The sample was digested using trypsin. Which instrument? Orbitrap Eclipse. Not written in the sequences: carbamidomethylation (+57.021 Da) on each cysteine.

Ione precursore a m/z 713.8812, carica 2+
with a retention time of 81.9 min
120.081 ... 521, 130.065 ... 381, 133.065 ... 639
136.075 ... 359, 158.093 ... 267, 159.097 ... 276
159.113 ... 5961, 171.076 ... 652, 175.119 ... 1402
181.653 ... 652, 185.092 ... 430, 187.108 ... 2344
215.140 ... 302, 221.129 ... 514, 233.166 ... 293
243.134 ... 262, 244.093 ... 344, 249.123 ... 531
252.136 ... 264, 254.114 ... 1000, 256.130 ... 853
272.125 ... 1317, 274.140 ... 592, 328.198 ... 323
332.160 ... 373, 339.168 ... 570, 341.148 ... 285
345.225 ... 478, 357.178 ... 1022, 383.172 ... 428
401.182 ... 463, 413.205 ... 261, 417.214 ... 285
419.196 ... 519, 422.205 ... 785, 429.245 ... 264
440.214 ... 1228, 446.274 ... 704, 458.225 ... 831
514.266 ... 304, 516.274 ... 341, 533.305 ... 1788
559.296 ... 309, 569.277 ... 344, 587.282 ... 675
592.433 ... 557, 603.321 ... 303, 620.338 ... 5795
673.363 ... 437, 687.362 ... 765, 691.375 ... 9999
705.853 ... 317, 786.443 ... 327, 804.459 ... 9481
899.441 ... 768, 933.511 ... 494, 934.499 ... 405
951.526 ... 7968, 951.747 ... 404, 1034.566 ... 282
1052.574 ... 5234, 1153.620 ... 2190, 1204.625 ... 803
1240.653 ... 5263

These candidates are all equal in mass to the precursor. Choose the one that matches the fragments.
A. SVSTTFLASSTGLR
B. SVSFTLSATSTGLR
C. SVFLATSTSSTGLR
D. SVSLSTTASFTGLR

Answer: A, SVSTTFLASSTGLR.

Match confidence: 0.99
Explained peaks:
ion	m/z
Imm-F	120.081
y1-NH3	158.093
a2	159.113
y1	175.119
b2	187.108
internal TF-CO	221.129
internal TF	249.123
b3-H2O	256.130
b3	274.140
y3-NH3	328.198
y3	345.225
b4-H2O	357.178
y4-NH3	429.245
y4	446.274
b5-H2O	458.225
y5-NH3	516.274
y5	533.305
y6	620.338
y7-H2O	673.363
y7	691.375
y8-H2O	786.443
y8	804.459
y9-H2O	933.511
y9-NH3	934.499
y9	951.526
y10-H2O	1034.566
y10	1052.574
y11	1153.620
y12	1240.653